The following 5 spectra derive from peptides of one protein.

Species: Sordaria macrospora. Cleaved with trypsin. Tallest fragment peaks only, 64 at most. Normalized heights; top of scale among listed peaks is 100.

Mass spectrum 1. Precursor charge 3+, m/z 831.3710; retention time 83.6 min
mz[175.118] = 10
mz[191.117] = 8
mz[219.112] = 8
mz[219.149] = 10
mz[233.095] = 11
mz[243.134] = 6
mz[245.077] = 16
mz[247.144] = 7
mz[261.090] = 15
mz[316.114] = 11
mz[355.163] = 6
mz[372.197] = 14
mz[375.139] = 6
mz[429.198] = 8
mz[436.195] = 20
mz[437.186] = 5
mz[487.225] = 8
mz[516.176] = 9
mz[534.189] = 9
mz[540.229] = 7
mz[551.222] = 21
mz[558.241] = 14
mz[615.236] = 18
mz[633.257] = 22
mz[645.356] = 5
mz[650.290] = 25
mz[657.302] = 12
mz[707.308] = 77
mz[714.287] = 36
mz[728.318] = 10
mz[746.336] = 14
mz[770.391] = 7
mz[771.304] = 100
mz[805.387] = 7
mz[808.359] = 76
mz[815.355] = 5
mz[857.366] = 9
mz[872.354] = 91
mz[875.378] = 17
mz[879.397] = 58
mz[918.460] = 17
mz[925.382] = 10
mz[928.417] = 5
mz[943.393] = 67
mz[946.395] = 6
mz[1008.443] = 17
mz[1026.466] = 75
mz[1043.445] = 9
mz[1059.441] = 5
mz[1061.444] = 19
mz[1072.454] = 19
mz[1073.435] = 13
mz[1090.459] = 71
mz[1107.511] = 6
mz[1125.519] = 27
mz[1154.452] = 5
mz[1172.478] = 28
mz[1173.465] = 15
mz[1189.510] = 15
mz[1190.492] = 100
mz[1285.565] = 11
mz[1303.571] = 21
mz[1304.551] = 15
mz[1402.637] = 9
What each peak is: 175.118: y1; 436.195: y3; 551.222: y4; 714.287: y5; 771.304: y6; 872.354: y7; 943.393: y8; 1090.459: y9; 261.090: b2; 534.189: b5; 633.257: b6; 746.336: b7; 875.378: b8; 1061.444: b10; 1190.492: b11; 1303.571: b12; 1402.637: b13; 372.197: y3-CH4SO; 487.225: y4-CH4SO; 650.290: y5-CH4SO; 707.308: y6-CH4SO; 808.359: y7-CH4SO; 879.397: y8-CH4SO; 925.382: y8-H2O; 1026.466: y9-CH4SO; 1072.454: y9-H2O; 1073.435: y9-NH3; 1107.511: y20-H2O²⁺; 516.176: b5-H2O; 615.236: b6-H2O; 728.318: b7-H2O; 857.366: b8-H2O; 1172.478: b11-H2O; 1285.565: b12-H2O; 233.095: a2; 191.117: int(FA-CO); 219.112: int(FA); 219.149: int(VF-CO); 243.134: int(LE); 245.077: int(ED); 247.144: int(VF); 316.114: int(EAD); 429.198: int(LEAD)
Best match: MEDGTVLEADEIVFATGYDNM(+15.99)R
Confidence: 0.99

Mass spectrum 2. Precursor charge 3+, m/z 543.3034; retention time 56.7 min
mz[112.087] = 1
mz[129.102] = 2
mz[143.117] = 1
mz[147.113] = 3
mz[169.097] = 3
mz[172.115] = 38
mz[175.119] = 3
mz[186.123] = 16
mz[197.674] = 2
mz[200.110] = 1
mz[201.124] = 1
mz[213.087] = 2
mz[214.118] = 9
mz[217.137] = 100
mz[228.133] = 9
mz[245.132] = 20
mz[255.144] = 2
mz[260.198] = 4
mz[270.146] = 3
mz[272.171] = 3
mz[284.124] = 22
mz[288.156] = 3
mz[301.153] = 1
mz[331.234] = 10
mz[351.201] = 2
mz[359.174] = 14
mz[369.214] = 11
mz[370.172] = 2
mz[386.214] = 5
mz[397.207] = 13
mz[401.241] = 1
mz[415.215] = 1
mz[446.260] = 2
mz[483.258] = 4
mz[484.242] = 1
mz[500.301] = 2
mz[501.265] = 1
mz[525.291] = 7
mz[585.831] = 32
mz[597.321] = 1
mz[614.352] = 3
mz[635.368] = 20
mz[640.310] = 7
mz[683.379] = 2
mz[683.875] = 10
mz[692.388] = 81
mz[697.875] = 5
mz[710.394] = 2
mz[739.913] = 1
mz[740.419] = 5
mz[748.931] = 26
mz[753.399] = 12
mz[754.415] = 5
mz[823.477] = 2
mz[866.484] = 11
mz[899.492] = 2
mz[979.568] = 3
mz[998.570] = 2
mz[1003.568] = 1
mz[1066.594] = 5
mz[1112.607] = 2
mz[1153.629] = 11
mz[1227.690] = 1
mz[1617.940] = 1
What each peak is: 175.119: y1; 272.171: y2; 386.214: y3; 585.831: y10²⁺; 635.368: y11²⁺; 692.388: y12²⁺; 748.931: y13²⁺; 245.132: b2; 359.174: b3; 255.144: y2-NH3; 525.291: y4-NH3; 640.310: y5-NH3; 753.399: y6-NH3; 866.484: y7-NH3; 979.568: y8-NH3; 1066.594: y9-NH3; 1153.629: y10-NH3; 683.379: y12-H2O²⁺; 683.875: y12-NH3²⁺; 740.419: y13-NH3²⁺; 217.137: a2; 186.123: int(NV-CO); 201.124: int(SL); 214.118: int(NV); 228.133: int(LN); 270.146: int(SSL-H2O); 288.156: int(SSL); 301.153: int(NVS); 401.241: int(SSLI); 112.087: imm R-NH3
Best match: MLNVSSLIIDRNPR
Confidence: 0.99

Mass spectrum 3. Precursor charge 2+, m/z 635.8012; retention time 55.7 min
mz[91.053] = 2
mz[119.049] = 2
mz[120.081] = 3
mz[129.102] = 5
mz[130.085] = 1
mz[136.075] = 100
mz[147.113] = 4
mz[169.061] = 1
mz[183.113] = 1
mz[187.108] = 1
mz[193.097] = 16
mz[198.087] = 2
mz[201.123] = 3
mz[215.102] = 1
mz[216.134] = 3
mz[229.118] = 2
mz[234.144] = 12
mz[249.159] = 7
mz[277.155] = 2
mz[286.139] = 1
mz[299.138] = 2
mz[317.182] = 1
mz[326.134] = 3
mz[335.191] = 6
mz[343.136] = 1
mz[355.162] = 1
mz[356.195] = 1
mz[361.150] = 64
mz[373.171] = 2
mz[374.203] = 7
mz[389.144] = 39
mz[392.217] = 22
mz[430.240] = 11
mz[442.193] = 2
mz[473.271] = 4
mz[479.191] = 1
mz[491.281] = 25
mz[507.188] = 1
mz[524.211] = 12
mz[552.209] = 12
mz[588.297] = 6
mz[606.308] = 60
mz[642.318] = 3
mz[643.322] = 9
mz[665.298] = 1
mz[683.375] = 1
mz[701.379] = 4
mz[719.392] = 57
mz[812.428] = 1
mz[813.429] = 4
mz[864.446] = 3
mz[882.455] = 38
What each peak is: 147.113: y1; 234.144: y2; 335.191: y3; 392.217: y4; 491.281: y5; 606.308: y6; 719.392: y7; 882.455: y8; 169.061: b2; 389.144: b4; 552.209: b5; 665.298: b6; 129.102: y1-H2O; 130.085: y1-NH3; 216.134: y2-H2O; 317.182: y3-H2O; 374.203: y4-H2O; 473.271: y5-H2O; 588.297: y6-H2O; 701.379: y7-H2O; 864.446: y8-H2O; 198.087: a3; 361.150: a4; 524.211: a5; 187.108: int(DV-CO); 201.123: int(ID-CO); 215.102: int(DV); 229.118: int(ID); 249.159: int(YI-CO); 277.155: int(YI); 373.171: int(DVGT); 136.075: imm Y
Best match: (-17.03)-QGGYYIDVGTSK
Confidence: 0.99

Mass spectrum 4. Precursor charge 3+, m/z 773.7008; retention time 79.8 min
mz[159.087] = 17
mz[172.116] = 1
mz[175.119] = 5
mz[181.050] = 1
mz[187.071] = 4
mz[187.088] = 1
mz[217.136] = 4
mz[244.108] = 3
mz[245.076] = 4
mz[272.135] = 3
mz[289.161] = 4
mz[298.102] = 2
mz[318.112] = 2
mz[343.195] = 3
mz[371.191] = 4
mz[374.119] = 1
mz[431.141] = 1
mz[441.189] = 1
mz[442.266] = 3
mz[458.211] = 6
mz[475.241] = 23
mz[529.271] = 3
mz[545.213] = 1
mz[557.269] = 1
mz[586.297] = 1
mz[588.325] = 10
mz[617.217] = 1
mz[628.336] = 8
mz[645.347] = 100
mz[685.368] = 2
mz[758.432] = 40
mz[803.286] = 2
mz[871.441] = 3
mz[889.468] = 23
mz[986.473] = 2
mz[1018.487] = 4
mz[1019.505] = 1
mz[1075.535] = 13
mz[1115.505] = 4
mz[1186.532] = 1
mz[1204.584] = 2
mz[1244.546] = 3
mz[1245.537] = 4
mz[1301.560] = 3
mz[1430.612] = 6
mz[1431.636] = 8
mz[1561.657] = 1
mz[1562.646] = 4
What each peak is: 175.119: y1; 289.161: y2; 475.241: y3; 588.325: y4; 645.347: y5; 758.432: y6; 889.468: y7; 1075.535: y9; 1204.584: y10; 343.195: b3; 442.266: b4; 628.336: b5; 685.368: b6; 871.441: b7; 986.473: b8; 1115.505: b9; 1244.546: b10; 1301.560: b11; 1430.612: b12; 1561.657: b13; 272.135: y2-NH3; 458.211: y3-NH3; 529.271: y9-H2O²⁺; 1431.636: y12-NH3; 187.071: int(EG); 244.108: int(WG); 245.076: int(DE); 318.112: int(GEM); 374.119: int(DEE); 431.141: int(DEEG); 545.213: int(WGWD)
Best match: VKDVWGWDEEGEMIGIWNR
Confidence: 0.99

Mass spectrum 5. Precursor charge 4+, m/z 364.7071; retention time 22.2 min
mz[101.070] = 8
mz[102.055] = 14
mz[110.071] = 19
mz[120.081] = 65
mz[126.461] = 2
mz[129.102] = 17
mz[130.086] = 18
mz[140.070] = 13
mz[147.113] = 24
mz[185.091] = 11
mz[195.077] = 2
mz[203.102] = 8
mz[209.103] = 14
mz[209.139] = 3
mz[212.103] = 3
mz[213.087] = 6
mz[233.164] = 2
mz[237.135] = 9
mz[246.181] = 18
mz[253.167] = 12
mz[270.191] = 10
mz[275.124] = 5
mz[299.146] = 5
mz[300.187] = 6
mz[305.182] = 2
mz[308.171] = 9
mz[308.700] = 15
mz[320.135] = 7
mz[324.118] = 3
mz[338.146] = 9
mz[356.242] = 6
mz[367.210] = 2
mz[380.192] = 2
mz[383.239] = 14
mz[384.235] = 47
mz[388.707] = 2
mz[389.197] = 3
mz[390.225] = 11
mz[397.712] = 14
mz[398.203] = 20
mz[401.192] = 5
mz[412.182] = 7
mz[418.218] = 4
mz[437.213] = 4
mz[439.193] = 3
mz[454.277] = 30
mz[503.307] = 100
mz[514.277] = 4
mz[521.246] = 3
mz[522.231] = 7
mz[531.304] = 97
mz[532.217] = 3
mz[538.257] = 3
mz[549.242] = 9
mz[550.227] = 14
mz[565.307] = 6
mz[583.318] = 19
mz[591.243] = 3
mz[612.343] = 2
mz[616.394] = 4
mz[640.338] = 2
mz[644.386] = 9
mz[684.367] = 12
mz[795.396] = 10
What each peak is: 147.113: y1; 246.181: y2; 383.239: y3; 454.277: y4; 583.318: y5; 684.367: y6; 270.191: b2; 384.235: b3; 531.304: b4; 644.386: b5; 129.102: y1-H2O; 130.086: y1-NH3; 565.307: y5-H2O; 795.396: y7-NH3; 397.712: y7-H2O²⁺; 398.203: y7-NH3²⁺; 253.167: b2-NH3; 367.210: b3-NH3; 514.277: b4-NH3; 356.242: a3; 503.307: a4; 616.394: a5; 209.103: int(AH); 209.139: int(HV-CO); 237.135: int(HV); 308.171: int(AHV); 320.135: int(EAH-H2O); 338.146: int(EAH); 418.218: int(RNF); 437.213: int(EAHV); 439.193: int(TEAH); 101.070: imm Q; 102.055: imm E; 110.071: imm H; 120.081: imm F
Best match: IRNFLQTEAHVK
Confidence: 0.99

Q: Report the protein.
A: FAD/NAD(P)-binding domain-containing protein (SMACR_05687, A0A8S8ZW16).

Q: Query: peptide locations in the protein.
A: IRNFLQTEAHVK (97-108), MLNVSSLIIDRNPR (240-253), QGGYYIDVGTSK (533-544), MEDGTVLEADEIVFATGYDNMR (569-590), VKDVWGWDEEGEMIGIWNR (606-624).

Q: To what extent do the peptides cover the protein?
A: Of 659 residues, they cover 79 (12%).